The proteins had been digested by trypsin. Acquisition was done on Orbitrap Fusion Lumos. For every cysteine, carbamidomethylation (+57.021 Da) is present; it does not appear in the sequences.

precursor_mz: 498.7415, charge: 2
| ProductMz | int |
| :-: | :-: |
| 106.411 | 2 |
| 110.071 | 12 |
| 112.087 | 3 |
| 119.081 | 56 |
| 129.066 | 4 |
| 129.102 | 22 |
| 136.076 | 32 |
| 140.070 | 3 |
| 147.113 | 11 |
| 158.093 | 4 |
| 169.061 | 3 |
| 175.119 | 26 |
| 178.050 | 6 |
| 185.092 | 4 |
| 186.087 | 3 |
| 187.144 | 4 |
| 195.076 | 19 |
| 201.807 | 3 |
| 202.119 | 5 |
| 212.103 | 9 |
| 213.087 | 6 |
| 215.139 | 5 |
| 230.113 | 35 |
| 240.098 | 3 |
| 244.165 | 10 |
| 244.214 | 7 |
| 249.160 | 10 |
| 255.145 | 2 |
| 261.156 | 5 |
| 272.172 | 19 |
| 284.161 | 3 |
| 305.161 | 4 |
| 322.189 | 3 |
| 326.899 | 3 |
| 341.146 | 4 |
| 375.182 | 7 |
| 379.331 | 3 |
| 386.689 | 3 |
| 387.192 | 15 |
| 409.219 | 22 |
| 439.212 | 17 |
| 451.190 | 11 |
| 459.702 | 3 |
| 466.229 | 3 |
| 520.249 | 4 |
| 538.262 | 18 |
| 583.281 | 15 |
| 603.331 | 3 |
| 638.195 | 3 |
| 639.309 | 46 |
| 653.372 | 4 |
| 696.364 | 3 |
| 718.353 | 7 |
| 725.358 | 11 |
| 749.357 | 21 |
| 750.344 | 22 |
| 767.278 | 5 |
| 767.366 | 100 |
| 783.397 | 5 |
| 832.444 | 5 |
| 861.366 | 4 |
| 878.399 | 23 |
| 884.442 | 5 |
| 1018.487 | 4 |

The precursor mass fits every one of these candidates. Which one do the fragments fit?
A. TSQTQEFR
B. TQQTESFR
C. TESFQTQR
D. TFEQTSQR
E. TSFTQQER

TQQTESFR, choice B. Count of matched b and y ions: 2 for A, 7 for B, 1 for C, 1 for D and 1 for E.

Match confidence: 0.99
Labelled peaks:
  112.09 immonium R-NH3
  158.09 y1-NH3
  175.12 y1
  202.12 a2
  212.10 b2-H2O
  213.09 b2-NH3
  230.11 b2
  305.16 y2-NH3
  322.19 y2
  341.15 b3-NH3
  375.18 y6-H2O 2+
  409.22 y3
  439.21 y7-H2O 2+
  520.25 y4-H2O
  538.26 y4
  639.31 y5
  749.36 y6-H2O
  750.34 y6-NH3
  767.37 y6
  878.40 y7-NH3